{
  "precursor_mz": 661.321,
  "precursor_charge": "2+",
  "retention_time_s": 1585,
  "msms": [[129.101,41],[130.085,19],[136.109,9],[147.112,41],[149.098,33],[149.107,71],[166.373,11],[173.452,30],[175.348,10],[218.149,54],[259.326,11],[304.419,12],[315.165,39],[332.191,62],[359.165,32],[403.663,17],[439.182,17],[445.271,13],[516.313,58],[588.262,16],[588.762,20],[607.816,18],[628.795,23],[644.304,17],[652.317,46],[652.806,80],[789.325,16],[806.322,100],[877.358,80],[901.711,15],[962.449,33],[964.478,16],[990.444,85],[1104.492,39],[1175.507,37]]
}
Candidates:
  RSDSASSDAINAK [confident, 99%]
Calculated monoisotopic mass: 1320.6270 Da
Bond coverage: 6 of 12
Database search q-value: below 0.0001
Protein: Cell wall-binding repeat protein (CLOSTASPAR_01069, C0CVR6)
Residues: 77-89
Taxon: [Clostridium] asparagiforme
Peaks accounted for: y1 at 147.112 | y2 at 218.149 | y3 at 332.191 | y4 at 445.271 | y5 at 516.313 | b3 at 359.165 | b8 at 806.322 | b8^2 at 403.663 | b9 at 877.358 | b9^2 at 439.182 | b10 at 990.444 | b11 at 1104.492 | b12 at 1175.507 | b12^2 at 588.262 | y1-18 at 129.101 | y1-17 at 130.085 | y3-17 at 315.165 | a10 at 962.449 | precursor-18^2 at 652.317 | precursor-17^2 at 652.806 | b12^2 M+1 at 588.762

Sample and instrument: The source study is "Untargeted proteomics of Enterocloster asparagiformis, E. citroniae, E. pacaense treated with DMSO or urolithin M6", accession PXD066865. Experimental condition: material: cell lysate; treatment: vehicle (DMSO); time: 4 h. Proteins were subjected to digestion with trypsin. Acquired on Orbitrap Fusion.